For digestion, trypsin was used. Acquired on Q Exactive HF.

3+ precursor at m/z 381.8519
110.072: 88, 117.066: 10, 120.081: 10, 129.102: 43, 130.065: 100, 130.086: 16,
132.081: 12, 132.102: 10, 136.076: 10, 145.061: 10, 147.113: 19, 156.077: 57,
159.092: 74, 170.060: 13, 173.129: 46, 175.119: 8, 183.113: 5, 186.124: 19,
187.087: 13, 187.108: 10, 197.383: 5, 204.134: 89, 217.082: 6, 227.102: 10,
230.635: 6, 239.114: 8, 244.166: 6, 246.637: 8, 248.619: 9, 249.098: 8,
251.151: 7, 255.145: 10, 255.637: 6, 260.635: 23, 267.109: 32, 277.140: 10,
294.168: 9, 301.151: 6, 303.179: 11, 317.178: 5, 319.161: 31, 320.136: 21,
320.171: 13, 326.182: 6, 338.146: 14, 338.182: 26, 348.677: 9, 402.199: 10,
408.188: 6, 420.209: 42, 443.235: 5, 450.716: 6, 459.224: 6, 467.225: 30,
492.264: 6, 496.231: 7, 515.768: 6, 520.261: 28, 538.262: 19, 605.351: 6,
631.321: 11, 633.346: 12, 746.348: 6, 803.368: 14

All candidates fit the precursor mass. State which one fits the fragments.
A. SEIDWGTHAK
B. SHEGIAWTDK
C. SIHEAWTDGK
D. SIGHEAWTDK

C. b and y ions matched in the spectrum: 2 for A, 1 for B, 7 for C and 1 for D.

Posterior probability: 99%
Ion assignments:
204.134	y2
110.072	immonium H
159.092	immonium W
173.129	a2
129.102	y1-H2O
420.209	y4
267.109	internal HE
319.161	y3
467.225	b4
338.182	b3
320.136	internal HEA-H2O
186.124	y2-H2O
147.113	y1
538.262	b5
130.086	y1-NH3
338.146	internal HEA
320.171	b3-H2O
402.199	y4-H2O
187.108	y2-NH3
249.098	internal HE-H2O
239.114	internal HE-CO
251.151	internal IH
301.151	y3-H2O
217.082	internal TD
183.113	b2-H2O